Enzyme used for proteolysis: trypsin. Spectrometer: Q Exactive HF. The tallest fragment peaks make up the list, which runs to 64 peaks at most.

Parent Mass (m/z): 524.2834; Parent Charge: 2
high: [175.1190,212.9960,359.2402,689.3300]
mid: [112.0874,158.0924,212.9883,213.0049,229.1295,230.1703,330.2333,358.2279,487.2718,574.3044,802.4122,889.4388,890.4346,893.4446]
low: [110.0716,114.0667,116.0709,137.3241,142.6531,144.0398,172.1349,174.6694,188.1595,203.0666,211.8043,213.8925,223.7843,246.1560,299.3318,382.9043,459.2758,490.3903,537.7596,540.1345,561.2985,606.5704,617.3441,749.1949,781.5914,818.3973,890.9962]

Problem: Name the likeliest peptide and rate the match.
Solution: (+229.16)-QESDIAR
Match confidence: confident

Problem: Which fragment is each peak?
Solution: 689.3300: b4, 175.1190: y1, 359.2402: y3, 230.1703: tag ion, 229.1295: y2-NH3, 158.0924: y1-NH3, 487.2718: b2, 802.4122: b5, 358.2279: b1, 112.0874: imm R-NH3, 330.2333: a1, 574.3044: b3, 561.2985: y5, 246.1560: y2, 459.2758: a2, 203.0666: int SD

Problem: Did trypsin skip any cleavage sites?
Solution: None were missed.

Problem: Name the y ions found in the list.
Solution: y1, y2, y3 and y5.

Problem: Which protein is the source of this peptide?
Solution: Junctophilin (JPH1, A0A9L0SD85), residues 400 to 406.